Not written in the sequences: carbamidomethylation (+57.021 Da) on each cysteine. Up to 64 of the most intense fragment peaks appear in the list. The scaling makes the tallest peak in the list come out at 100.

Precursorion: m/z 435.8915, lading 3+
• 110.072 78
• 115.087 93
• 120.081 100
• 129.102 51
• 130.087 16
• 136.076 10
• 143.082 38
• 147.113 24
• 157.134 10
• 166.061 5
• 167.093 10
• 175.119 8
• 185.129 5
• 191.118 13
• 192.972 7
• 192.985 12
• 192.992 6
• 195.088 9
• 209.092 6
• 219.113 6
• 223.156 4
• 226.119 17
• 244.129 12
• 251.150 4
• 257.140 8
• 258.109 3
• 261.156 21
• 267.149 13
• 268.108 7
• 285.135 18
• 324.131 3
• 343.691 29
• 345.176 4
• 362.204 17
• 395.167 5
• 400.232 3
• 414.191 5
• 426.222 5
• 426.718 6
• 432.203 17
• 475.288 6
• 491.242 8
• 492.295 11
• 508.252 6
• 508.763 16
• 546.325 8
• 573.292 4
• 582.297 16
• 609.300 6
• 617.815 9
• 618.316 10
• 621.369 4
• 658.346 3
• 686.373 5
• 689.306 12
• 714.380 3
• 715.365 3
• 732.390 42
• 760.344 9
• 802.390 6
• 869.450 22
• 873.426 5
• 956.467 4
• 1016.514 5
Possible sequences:
1. AAFFHGQ[+0.9840]ALTNK (99%)
Mass error: +1.0 ppm
Intensity explained: 79%
From protein: Ceruloplasmin (CP, P00450)
Order not shown by the fragments: G6-Q7
What each peak is:
m/z 110.07: H immonium
m/z 115.09: a2
m/z 120.08: F immonium
m/z 129.10: y1-H2O
m/z 130.09: y1-NH3
m/z 143.08: b2
m/z 147.11: y1
m/z 157.13: int(AL-CO)
m/z 167.09: int(HG-CO)
m/z 185.13: int(AL)
m/z 191.12: int(AF-CO)
m/z 195.09: int(HG)
m/z 219.11: int(AF)
m/z 244.13: y2-NH3
m/z 257.14: int(FH-CO)
m/z 258.11: int(GQ[+0.9840]A)
m/z 261.16: y2
m/z 285.14: int(FH)
m/z 324.13: int(HGQ[+0.9840])
m/z 345.18: y3-NH3
m/z 362.20: y3
m/z 395.17: int(HGQ[+0.9840]A)
m/z 426.22: y8-H2O 2+
m/z 426.72: y8-NH3 2+
m/z 432.20: int(FFH)
m/z 475.29: y4
m/z 508.76: y9 2+
m/z 546.33: y5
m/z 573.29: y10-H2O 2+
m/z 582.30: y10 2+
m/z 609.30: y11-NH3 2+
m/z 617.82: y11 2+
m/z 618.32: y11 2+ isotope
m/z 658.35: y6-NH3
m/z 714.38: y7-H2O
m/z 715.37: y7-NH3
m/z 732.39: y7
m/z 760.34: b7
m/z 869.45: y8
m/z 1016.51: y9

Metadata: Sample from Homo sapiens. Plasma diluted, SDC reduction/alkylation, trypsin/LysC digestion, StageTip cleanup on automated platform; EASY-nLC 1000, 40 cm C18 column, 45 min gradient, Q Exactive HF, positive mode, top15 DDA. Ion dissociation was performed by HCD.